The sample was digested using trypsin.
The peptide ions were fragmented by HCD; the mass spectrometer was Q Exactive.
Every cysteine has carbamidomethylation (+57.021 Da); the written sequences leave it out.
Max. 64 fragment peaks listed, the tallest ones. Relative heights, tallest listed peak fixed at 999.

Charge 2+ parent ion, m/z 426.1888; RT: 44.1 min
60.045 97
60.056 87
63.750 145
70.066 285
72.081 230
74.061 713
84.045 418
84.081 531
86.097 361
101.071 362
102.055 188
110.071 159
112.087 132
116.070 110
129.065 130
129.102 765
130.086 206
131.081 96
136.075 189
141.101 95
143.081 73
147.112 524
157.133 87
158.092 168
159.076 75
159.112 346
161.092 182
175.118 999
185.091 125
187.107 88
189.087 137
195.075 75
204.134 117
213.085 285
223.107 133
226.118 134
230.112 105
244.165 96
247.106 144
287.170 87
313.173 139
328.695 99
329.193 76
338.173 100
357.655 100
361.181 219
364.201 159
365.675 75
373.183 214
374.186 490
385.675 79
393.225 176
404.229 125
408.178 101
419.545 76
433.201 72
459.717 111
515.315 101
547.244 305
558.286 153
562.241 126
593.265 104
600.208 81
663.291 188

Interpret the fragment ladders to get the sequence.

The precursor ion at m/z 426.1888 carries charge 2+, so its neutral mass is 850.363 Da.

y ladder from the C-terminus, baseline water + proton = 19.018:
y1 175.118: +156.100 = R
y3 433.201: +258.083 = a mass that would fit E + E
y4 562.241: +129.040 = E
y5 663.291: +101.050 = T
From: last y ion; to: whole peptide (MH+); difference: 188.08 = a gap that could be G + M, or S + T

Reading, N- to C-terminus: [gap 188.08]TE[gap 258.083]R (unresolved stretches are given as masses).

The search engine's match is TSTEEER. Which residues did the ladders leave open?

TS weighs 188.080, for the gap of 188.08.
EE weighs 258.085, for the gap of 258.083.
The peptide's calculated mass is 850.367 Da.

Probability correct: 99%
Peak annotations: 60.045 = S immonium, 74.061 = a1, 84.045 = E-H2O immonium, 102.055 = E immonium, 112.087 = R-NH3 immonium, 158.092 = y1-NH3, 161.092 = a2, 175.118 = y1, 189.087 = b2, 433.201 = y3, 562.241 = y4, 663.291 = y5